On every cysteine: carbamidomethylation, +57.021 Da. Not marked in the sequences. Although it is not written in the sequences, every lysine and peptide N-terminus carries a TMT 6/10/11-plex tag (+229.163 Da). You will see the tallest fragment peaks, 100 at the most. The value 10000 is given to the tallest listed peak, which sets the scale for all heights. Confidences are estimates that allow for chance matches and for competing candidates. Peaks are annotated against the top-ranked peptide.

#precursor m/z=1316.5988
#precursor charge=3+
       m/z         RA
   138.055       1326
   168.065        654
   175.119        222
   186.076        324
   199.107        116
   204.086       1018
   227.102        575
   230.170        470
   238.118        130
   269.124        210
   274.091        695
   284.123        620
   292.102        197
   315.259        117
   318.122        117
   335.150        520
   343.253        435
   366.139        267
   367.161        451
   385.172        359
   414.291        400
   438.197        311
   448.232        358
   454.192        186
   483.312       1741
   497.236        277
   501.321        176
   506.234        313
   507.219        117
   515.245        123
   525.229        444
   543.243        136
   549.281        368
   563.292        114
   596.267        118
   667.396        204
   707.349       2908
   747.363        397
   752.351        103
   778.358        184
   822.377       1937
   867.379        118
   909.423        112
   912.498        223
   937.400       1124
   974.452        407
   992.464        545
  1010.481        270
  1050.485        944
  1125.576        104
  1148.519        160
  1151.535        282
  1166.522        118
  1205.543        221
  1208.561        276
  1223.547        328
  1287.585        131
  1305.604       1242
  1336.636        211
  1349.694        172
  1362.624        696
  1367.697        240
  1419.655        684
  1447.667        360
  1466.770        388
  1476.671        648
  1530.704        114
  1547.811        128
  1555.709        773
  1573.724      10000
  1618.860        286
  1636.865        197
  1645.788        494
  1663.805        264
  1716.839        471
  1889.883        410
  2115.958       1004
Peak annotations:
- y1+, 175.119
- int PE-CO, 199.107
- int PE, 227.102
- cleaved tag, 230.170
- int PGGG, 269.124
- int PEG, 284.123
- a1+, 315.259
- y2-NH3+, 318.122
- y2+, 335.150
- b1+, 343.253
- int PEGT, 385.172
- b2+, 414.291
- y3+, 448.232
- b3-H3PO4+, 483.312
- int PEGTSA, 543.243
- y4+, 549.281
- y11-NH3++, 596.267
- b5-H3PO4+, 667.396
- y6+, 707.349
- b5-H2O+, 747.363
- y16-H2O++, 778.358
- y7+, 822.377
- b7+, 909.423
- b8-H3PO4+, 912.498
- y8+, 937.400
- b8-H2O+, 992.464
- b8+, 1010.481
- y9+, 1050.485
- y10+, 1151.535
- b10-H3PO4+, 1166.522
- y11+, 1208.561
- b11-H3PO4+, 1223.547
- y12-H2O+, 1287.585
- y12+, 1305.604
- b12-H3PO4+, 1336.636
- y13+, 1362.624
- y14+, 1419.655
- y15+, 1476.671
- y16-H2O+, 1555.709
- y16+, 1573.724
- b15-H3PO4+, 1663.805
- b19+, 2115.958
Rank 1: LAS[Phospho]PSGSTSS[Phospho]GLEVVAPEGTSAPGGGPGTLDDSATICR (possible); alternatively LAS[Phospho]PSGSTS[Phospho]SGLEVVAPEGTSAPGGGPGTLDDSATICR (possible); alternatively LASPS[Phospho]GSTSS[Phospho]GLEVVAPEGTSAPGGGPGTLDDSATICR (unlikely); alternatively LASPS[Phospho]GSTS[Phospho]SGLEVVAPEGTSAPGGGPGTLDDSATICR (unlikely)
The site of the modification is ambiguous.
Source protein: Transcription intermediary factor 1-beta (TRIM28, Q13263); Protein positions: 592-629; Taxon: Homo sapiens

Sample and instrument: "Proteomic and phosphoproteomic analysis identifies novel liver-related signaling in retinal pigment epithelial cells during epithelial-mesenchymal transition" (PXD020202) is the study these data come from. Species: Homo sapiens. Sample conditions: strain: hiPSC-derived retinal pigment epithelium (from IMR-90 fibroblast iPSCs); material: cells. The protein sample was treated with trypsin for digestion. Mass spectrometer: Q Exactive. Note that fragments of known charge are reported as if singly charged.